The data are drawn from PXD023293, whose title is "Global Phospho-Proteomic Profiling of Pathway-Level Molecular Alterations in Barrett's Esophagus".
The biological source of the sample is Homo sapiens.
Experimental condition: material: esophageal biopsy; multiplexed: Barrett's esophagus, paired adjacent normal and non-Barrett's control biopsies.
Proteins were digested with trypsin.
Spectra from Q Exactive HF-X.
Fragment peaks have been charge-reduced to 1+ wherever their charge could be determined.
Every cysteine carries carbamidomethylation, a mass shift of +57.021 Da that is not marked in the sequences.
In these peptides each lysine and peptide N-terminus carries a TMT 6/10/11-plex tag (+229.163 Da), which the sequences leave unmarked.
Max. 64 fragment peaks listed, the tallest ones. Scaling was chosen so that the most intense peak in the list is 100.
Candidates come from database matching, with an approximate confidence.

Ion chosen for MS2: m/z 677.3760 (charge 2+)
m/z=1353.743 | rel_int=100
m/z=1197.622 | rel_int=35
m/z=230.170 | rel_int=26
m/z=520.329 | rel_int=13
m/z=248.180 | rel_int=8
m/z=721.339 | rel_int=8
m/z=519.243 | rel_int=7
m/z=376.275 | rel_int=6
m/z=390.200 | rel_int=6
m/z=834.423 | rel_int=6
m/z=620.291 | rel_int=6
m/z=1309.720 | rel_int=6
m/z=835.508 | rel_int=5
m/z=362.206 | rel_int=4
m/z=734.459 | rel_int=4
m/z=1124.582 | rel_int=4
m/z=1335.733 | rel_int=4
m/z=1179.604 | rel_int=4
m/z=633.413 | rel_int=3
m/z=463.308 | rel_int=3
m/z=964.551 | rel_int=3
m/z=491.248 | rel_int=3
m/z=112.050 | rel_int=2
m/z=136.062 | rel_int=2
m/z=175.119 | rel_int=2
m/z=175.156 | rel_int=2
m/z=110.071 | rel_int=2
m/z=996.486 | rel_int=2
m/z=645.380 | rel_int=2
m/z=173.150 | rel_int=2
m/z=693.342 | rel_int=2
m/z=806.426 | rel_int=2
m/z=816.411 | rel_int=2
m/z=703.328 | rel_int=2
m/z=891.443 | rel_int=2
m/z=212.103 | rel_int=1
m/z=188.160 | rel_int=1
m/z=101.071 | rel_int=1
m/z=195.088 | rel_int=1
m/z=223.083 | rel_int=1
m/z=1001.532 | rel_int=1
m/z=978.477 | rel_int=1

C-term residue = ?
K = lysine.

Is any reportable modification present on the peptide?
Negative.

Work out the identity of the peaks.
230.170 = cleaved tag, 362.206 = a1, 376.275 = y1, 390.200 = b1, 463.308 = y2, 491.248 = a2, 519.243 = b2, 520.329 = y3, 620.291 = b3, 633.413 = y4, 693.342 = a4, 703.328 = b4-H2O, 721.339 = b4, 734.459 = y5, 806.426 = a5, 816.411 = b5-H2O, 834.423 = b5, 835.508 = y6, 891.443 = b6, 964.551 = y7, 978.477 = b7, 1353.743 = precursor

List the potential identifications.
CETTIGSK 99%

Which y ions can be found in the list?
y1, y2, y3, y4, y5, y6 and y7.

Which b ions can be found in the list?
b1, b2, b3, b4, b5, b6 and b7.